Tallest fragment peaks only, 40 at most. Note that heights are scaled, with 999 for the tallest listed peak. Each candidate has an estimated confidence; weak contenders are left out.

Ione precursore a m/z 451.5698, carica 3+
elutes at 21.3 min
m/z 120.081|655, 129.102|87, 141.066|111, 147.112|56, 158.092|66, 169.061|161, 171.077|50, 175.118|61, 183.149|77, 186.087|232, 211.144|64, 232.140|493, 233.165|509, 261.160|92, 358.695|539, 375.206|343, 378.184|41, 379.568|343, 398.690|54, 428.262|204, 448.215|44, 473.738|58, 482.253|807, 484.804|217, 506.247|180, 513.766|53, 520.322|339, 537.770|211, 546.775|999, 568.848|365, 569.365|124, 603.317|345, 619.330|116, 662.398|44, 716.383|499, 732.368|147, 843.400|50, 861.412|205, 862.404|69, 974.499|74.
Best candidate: FIEPYRVTDGR (prob. 99%)
Modifications: none
Chemical formula: C61H93N17O18
Precursor mass error: -0.6 ppm
Share of listed intensity explained: 49%
From protein: Polyphosphate kinase-2-related domain-containing protein (Amuc_0478, B2UNU6)
Residues: 15-25
Taxon: Akkermansia muciniphila
Observed mass: 1351.688 Da
Peak assignments: 120.081: F immonium | 158.092: y1-NH3 | 175.118: y1 | 232.140: y2 | 233.165: a2 | 261.160: b2 | 448.215: y4 | 473.738: y8-NH3^2+ | 482.253: y8^2+ | 537.770: y9-H2O^2+ | 546.775: y9^2+ | 603.317: y10^2+ | 732.368: internal PYRVTD

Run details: This one is from Akkermansia muciniphila ATCC BAA-835. Conditions of this sample: strain: MucT (ATCC BAA-835); material: cells; medium: basal medium; treatment: vehicle control; time: 12 h. Digestion: trypsin. Fragment spectra were generated by HCD and measured on Orbitrap Exploris 480.